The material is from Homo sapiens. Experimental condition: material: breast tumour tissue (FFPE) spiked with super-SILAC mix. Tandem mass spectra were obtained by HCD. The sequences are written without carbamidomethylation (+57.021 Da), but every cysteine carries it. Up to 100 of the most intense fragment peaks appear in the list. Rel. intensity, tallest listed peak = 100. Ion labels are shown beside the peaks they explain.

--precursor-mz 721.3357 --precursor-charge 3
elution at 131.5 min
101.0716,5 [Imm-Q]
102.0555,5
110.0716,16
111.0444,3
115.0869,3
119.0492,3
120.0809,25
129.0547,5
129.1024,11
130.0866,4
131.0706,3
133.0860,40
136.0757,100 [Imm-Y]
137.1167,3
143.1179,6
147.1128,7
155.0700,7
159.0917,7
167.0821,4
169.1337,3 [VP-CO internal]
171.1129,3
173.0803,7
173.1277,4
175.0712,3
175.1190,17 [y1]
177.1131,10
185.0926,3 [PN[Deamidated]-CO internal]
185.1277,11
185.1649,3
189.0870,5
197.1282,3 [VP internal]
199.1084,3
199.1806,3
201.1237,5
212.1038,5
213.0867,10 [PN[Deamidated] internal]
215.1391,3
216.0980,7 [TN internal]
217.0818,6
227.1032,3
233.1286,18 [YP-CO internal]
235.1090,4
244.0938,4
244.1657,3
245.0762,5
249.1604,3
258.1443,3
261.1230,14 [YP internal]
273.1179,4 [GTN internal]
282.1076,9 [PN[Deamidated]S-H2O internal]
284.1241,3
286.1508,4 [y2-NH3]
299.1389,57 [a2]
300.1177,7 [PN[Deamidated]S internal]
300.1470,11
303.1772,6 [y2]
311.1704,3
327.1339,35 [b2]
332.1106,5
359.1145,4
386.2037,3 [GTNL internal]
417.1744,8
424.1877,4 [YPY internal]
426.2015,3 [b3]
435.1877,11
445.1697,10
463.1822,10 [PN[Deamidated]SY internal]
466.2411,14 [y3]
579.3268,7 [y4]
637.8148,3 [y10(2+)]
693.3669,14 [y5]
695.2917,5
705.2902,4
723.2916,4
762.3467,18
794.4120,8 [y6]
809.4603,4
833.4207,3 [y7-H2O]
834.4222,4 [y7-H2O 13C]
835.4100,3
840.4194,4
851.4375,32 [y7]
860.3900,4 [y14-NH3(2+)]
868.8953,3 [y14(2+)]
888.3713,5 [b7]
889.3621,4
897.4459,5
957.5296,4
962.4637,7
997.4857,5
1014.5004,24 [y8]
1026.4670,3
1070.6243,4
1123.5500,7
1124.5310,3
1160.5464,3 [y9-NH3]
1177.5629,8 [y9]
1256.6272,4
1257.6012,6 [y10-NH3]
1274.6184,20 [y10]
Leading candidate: YYVPN[Deamidated]SYPYYGTNLYQR
P(correct): 0.99
Modifications: deamidation on N5 | Elemental formula: C103H136N22O30 | Calculated mass: 2160.9793 Da | Mass error: +2.8 ppm | Share of listed intensity explained: 55% | Backbone bonds with an ion: 12 of 16 | Protein match: Kappa-casein (CSN3, P07498) | Observed mass: 2160.985 Da | Residues the ladder does not order: P4-Y7